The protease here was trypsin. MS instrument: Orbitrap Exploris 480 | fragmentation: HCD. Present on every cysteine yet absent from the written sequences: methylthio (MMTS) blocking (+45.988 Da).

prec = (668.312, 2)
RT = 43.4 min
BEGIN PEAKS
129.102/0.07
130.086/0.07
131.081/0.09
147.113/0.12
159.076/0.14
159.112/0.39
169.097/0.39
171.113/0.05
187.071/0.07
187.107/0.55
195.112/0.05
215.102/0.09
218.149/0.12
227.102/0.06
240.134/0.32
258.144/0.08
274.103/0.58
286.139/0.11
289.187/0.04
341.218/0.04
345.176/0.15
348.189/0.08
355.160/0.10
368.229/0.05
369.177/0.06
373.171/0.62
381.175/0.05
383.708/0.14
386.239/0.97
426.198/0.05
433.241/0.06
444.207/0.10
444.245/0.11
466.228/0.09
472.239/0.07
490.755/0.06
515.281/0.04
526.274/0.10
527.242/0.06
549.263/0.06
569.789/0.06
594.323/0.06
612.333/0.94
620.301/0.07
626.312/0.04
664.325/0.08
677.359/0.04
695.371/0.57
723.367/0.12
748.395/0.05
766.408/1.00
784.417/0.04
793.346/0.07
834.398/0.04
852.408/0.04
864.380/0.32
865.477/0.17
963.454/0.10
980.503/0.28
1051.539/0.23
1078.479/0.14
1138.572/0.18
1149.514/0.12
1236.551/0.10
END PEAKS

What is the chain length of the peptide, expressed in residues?
Residues: 13.

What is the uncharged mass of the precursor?
1334.609 Da [(m/z − 1.00728) × 2].

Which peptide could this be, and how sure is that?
{"VSADVAT[Phospho]PEPAAK": "near certain"}

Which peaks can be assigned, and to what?
129.102 -> y1-18 | 130.086 -> y1-17 | 131.081 -> internal SA-28 | 147.113 -> y1 | 159.076 -> internal SA | 159.112 -> a2 | 169.097 -> b2-18 | 171.113 -> internal VA | 187.071 -> internal AD | 187.107 -> b2 | 215.102 -> internal DV | 218.149 -> y2 | 227.102 -> internal PE | 240.134 -> b3-18 | 258.144 -> b3 | 274.103 -> internal SAD | 286.139 -> internal ADV | 289.187 -> y3 | 345.176 -> a4 | 348.189 -> y7-98^2 | 355.160 -> b4-18 | 368.229 -> y4-18 | 369.177 -> internal EPAA | 373.171 -> b4 | 383.708 -> y8-98^2 | 386.239 -> y4 | 433.241 -> y9-98^2 | 444.245 -> a5 | 466.228 -> internal PEPAA | 472.239 -> b5 | 490.755 -> y10-98^2 | 515.281 -> y5 | 526.274 -> y11-98^2 | 569.789 -> y12-98^2 | 594.323 -> y6-18 | 612.333 -> y6 | 626.312 -> b7-98 | 695.371 -> y7-98 | 723.367 -> b8-98 | 766.408 -> y8-98 | 793.346 -> y7 | 852.408 -> b9-98 | 864.380 -> y8 | 865.477 -> y9-98 | 963.454 -> y9 | 980.503 -> y10-98 | 1051.539 -> y11-98 | 1078.479 -> y10 | 1138.572 -> y12-98 | 1149.514 -> y11 | 1236.551 -> y12

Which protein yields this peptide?
Uncharacterized protein (AXG93_4486s1110, A0A176W938), residues 435 to 447.

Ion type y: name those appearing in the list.
y1, y2, y3, y4, y5, y6, y7, y8, y9, y10, y11 and y12.

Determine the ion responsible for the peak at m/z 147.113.
At m/z 147.113 the ion is y1, which denotes the last residue (K), charge 1+.

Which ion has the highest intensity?
The peak at m/z 766.408 belongs to y8-98, i.e. the last 8 residues (ATPEPAAK), charge 1+ after loss of phosphoric acid.